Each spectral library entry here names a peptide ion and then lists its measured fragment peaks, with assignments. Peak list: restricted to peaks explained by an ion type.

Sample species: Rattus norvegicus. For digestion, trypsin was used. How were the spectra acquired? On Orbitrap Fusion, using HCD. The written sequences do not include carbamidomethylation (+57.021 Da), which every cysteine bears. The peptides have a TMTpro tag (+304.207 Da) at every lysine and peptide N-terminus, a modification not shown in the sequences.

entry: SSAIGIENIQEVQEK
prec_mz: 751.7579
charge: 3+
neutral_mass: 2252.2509
Mz: [720.420,451.319,663.399,550.315,580.362,833.505,708.420,1076.590,962.547,807.489,258.108,305.214,691.394,244.092,357.176,226.082,392.246,936.531,200.139,479.278,228.134,690.409,345.708]
abundance: [1.000,0.573,0.451,0.391,0.365,0.325,0.304,0.243,0.218,0.193,0.172,0.156,0.152,0.128,0.124,0.111,0.101,0.099,0.094,0.088,0.082,0.080,0.076]
ann: ["b5","y1","b4","b3","y2","b6","y3","b8","b7","y4","int(QE)","cleaved tag","y3-NH3","int(EN)","int(IEN)","int(EN-H2O)","b1","y5","int(NI-CO)","b2","int(NI)","y3-H2O","y3-H2O++"]
Confidence: 99%

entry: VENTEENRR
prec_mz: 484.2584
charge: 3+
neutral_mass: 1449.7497
Mz: [175.119,404.283,533.326,1030.455,223.135,647.370,557.280,428.237,305.215,459.724,686.323,376.288,287.657,158.093,787.368,901.412,451.210]
abundance: [1.000,0.525,0.382,0.302,0.250,0.218,0.215,0.213,0.204,0.184,0.165,0.164,0.133,0.118,0.109,0.101,0.080]
ann: ["y1","b1","b2","y8-NH3","y3++","b3","y4-NH3","y3-NH3","cleaved tag","y7++","y5-NH3","a1","y4++","y1-NH3","y6-NH3","y7-NH3","y7-NH3++"]
Confidence: 99%